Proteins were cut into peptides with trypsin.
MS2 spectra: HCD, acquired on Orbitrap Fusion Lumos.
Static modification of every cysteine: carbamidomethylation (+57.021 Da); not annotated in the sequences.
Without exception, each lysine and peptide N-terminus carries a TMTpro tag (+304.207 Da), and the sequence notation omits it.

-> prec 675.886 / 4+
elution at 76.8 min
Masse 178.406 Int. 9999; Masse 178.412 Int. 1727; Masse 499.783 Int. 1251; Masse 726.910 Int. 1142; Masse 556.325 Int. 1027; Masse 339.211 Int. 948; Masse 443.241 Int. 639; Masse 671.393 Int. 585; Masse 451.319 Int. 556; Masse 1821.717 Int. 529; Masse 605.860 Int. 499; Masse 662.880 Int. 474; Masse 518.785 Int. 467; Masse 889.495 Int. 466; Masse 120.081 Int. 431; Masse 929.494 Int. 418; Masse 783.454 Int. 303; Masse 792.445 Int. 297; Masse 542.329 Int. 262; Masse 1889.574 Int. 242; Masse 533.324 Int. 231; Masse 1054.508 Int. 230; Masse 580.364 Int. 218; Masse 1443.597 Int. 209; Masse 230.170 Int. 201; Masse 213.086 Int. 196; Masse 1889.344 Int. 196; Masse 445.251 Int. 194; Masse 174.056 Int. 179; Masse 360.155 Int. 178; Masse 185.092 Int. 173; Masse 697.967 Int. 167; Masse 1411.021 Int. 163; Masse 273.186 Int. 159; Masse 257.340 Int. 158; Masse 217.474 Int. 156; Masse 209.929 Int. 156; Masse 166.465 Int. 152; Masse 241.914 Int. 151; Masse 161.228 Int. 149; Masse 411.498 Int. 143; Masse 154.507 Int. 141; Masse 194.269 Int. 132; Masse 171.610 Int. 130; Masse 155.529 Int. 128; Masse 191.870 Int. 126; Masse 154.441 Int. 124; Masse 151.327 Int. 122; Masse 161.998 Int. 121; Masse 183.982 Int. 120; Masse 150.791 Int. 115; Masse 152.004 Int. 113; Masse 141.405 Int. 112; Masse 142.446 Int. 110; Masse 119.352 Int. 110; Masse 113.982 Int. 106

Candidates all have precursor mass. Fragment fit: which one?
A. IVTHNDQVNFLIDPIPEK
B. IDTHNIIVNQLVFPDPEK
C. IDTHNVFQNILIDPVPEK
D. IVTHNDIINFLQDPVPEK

The answer is B.

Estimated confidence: near certain, 99%
Ions assigned: 451.319 [y1], 580.364 [y2], 339.211 [y3++], 792.445 [y4], 889.495 [y5], 445.251 [y5++], 518.785 [y6++], 533.324 [b2], 443.241 [b5++], 499.783 [b6++], 556.325 [b7++], 605.860 [b8++], 662.880 [b9++], 726.910 [b10++], 783.454 [b11++], 360.155 [internal FPD], 120.081 [immonium F]